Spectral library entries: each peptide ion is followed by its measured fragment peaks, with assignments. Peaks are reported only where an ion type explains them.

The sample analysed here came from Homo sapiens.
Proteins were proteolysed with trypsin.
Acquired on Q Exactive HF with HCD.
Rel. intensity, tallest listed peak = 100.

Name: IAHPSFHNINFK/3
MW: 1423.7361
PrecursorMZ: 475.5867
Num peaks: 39
110.072 100 Imm-H
120.081 47 Imm-F
129.102 50 y1-H2O
130.086 21 y1-NH3
147.113 33 y1
157.097 11 int(PS-CO)
157.134 18 a2
181.109 9 int(AH-CO)
185.092 9 int(PS)
185.128 8 b2
200.139 4 int(NI-CO)
209.103 31 int(AH)
228.134 3 int(NI)
235.107 33 int(SF)
294.181 11 y2
304.178 4 b3-H2O
322.188 19 b3
342.177 4 int(NIN)
386.707 7 y6++
408.224 10 y3
414.213 13 y10+++
452.719 4 b8++
460.239 6 y7++
469.221 6 int(HPSF)
503.757 6 y8++
521.308 8 y4
543.279 4 y9-H2O++
543.776 8 y9-NH3++
552.285 40 y9++
583.262 7 int(PSFHN)
611.804 4 y10-H2O++
618.322 4 y5-NH3
635.354 19 y5
696.343 7 int(PSFHNI)
772.411 11 y6
919.481 7 y7
1006.513 9 y8
1086.539 3 y9-NH3
1103.558 13 y9
How sure: almost certain